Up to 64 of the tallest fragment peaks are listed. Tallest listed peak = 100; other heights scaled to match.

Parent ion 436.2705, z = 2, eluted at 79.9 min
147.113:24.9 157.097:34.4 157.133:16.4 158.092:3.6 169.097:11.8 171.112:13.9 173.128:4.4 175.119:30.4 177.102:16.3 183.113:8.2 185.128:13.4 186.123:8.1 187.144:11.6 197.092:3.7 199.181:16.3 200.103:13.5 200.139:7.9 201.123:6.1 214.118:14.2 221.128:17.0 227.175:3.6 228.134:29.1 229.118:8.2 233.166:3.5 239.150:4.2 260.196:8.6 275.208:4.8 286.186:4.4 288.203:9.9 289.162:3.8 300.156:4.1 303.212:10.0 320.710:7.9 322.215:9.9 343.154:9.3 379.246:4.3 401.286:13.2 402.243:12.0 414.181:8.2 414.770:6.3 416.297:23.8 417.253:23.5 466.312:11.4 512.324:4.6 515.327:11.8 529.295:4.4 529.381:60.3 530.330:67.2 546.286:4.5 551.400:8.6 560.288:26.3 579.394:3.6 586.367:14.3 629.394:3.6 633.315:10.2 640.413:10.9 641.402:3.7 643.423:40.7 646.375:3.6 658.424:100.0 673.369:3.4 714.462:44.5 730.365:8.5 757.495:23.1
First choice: NLDKLIR (0.70); LNDLIKR (0.20); NVKLLER (0.05)
More than one sequence is compatible with the scan.
Observed mass: 870.526 Da
Labelled peaks, assuming the first: {"175.119": "y1", "288.203": "y2", "401.286": "y3", "529.381": "y4", "757.495": "y6", "379.246": "y6++", "228.134": "b2", "343.154": "b3", "158.092": "y1-NH3", "200.139": "a2"}

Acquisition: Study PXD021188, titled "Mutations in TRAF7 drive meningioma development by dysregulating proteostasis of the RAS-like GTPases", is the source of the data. The sample derives from Homo sapiens. The study asks how loss of the E3 ubiquitin ligase TRAF7, mutated in meningioma, rewires the proteome of primary meningeal cells. These shotgun proteome runs likely compare TRAF7 knockdown (shTRAF7) with GFP control knockdown (shGFP), in triplicate. Protein digestion was performed with trypsin. The peptides were measured on Q Exactive HF.